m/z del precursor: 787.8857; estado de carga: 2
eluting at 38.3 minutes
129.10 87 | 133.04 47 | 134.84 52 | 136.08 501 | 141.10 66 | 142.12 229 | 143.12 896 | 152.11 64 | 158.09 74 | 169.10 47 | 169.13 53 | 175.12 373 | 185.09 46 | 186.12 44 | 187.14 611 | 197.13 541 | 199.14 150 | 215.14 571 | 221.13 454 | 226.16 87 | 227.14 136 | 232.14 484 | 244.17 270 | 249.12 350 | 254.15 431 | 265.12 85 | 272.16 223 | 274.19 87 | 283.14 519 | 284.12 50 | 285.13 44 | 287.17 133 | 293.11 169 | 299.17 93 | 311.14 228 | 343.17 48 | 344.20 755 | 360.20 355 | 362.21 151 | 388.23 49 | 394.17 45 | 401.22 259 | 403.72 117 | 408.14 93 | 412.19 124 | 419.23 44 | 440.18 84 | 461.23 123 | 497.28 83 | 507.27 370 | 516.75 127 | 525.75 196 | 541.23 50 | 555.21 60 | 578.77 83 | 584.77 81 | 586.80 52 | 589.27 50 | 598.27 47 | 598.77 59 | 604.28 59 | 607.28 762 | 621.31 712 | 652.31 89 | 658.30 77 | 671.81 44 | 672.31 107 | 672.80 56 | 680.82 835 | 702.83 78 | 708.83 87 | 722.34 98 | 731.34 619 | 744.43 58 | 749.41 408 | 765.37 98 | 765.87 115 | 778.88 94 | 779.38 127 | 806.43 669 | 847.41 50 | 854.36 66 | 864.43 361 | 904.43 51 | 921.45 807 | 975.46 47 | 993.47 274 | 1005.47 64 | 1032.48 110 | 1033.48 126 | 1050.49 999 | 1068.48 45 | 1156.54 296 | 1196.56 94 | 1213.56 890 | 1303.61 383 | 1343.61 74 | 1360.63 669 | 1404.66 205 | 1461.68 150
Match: ITFYEDK[Carbamidomethyl]NFQGR - 0.70
Annotated peaks:
175.12  y1
232.14  y2
360.20  y3
507.27  y4
621.31  y5
806.43  y6
403.72  y6(2+)
921.45  y7
461.23  y7(2+)
1050.49  y8
525.75  y8(2+)
1213.56  y9
607.28  y9(2+)
1360.63  y10
680.82  y10(2+)
1461.68  y11
731.34  y11(2+)
215.14  b2
362.21  b3
672.31  b10(2+)
158.09  y1-NH3
343.17  y3-NH3
604.28  y5-NH3
904.43  y7-NH3
1032.48  y8-H2O
1033.48  y8-NH3
516.75  y8-H2O(2+)
598.27  y9-H2O(2+)
598.77  y9-NH3(2+)
671.81  y10-H2O(2+)
722.34  y11-H2O(2+)
197.13  b2-H2O
344.20  b3-H2O
187.14  a2
778.88  precursor-H2O(2+)
779.38  precursor-NH3(2+)
221.13  int TF-CO
249.12  int TF
265.12  int YE-CO
283.14  int FY-CO
293.11  int YE
311.14  int FY
408.14  int YED
412.19  int TFY
440.18  int FYE
541.23  int TFYE
555.21  int FYED
136.08  imm Y

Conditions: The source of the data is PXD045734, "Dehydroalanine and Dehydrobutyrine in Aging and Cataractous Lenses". Taxonomy: Homo sapiens. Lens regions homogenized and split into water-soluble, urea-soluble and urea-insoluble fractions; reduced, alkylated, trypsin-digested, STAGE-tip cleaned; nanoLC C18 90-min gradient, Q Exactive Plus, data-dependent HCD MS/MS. Conditions of this sample: material: lens fiber cells; extract: urea-insoluble fraction; lens region: outer nucleus. The digestion used trypsin. Fragmentation method: HCD.